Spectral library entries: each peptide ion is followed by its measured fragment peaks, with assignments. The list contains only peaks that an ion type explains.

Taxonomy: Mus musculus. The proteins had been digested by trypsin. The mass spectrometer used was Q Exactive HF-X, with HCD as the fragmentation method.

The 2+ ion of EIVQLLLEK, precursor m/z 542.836
101.071[12] imm Q
102.056[8] a1+
129.102[19] y1-H2O+
130.087[7] y1-NH3+
147.113[19] y1+
199.181[9] int LL-CO
200.139[31] int VQ-CO
215.139[100] a2+
225.124[12] b2-H2O+
227.176[9] int LL
228.135[42] int VQ
242.150[7] int QL
243.135[33] b2+
258.145[15] y2-H2O+
276.156[17] y2+
324.192[15] b3-H2O+
341.218[17] int IVQ
355.235[6] int QLL
363.233[11] y6-H2O++
389.239[26] y3+
421.772[6] y7++
452.253[13] b4-H2O+
454.304[5] int IVQL
502.326[30] y4+
565.335[10] b5-H2O+
615.409[51] y5+
725.456[6] y6-H2O+
726.441[29] y6-NH3+
743.466[49] y6+
842.536[55] y7+
Certainty: high

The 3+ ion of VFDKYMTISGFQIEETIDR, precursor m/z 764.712
101.072[16] imm Q
102.055[9] imm E
120.081[100] imm F
136.076[21] imm Y
173.128[11] int IS-CO
175.119[27] y1+
201.122[10] int IS
215.140[25] int TI
219.149[15] a2+
243.134[43] int IE
276.134[10] int FQ
290.145[10] y2+
403.230[9] y3+
405.214[8] int ISGF
493.250[9] y8-H2O++
504.277[15] y4+
633.322[31] y5+
744.345[8] y6-H2O+
762.363[72] y6+
784.370[10] b6+
875.447[65] y7+
885.419[14] b7+
986.481[15] y8-NH3+
998.505[13] b8+
1003.503[21] y8+
1142.554[11] b10+
1207.599[8] y10+
1294.614[10] y11+
Certainty: high